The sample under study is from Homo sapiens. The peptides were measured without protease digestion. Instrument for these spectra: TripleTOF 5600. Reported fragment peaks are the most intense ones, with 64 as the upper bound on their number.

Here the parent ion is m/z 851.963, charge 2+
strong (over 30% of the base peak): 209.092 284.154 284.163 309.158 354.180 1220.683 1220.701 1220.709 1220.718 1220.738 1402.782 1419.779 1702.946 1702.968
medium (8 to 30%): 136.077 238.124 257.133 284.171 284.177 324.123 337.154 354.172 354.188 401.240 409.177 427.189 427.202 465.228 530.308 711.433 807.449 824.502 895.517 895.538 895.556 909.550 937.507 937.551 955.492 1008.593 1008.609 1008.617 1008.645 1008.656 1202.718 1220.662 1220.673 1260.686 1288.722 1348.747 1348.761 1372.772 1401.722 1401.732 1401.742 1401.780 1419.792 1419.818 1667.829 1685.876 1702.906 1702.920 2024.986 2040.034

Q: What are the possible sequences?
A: EPGAQPDLALARSLPPA
Certainty: 0.99

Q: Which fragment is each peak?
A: y12+ at 1220.701, b14+ at 1419.779, y3+ at 284.163, y14-NH3+ at 1402.782, b2-H2O+ at 209.092, internal PGAQ at 354.180, y10+ at 1008.617, precursor+ at 1702.920, y14-H2O+ at 1401.780, y8+ at 824.502, b4-H2O+ at 337.154, y9+ at 895.538, y14+ at 1419.792, b14-H2O+ at 1401.742, b16++ at 807.449, y13+ at 1348.761

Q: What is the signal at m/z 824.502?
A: The identity of the m/z 824.502 peak is y8+: the last 8 residues (LARSLPPA), charge 1+.

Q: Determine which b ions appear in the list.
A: b14 and b16.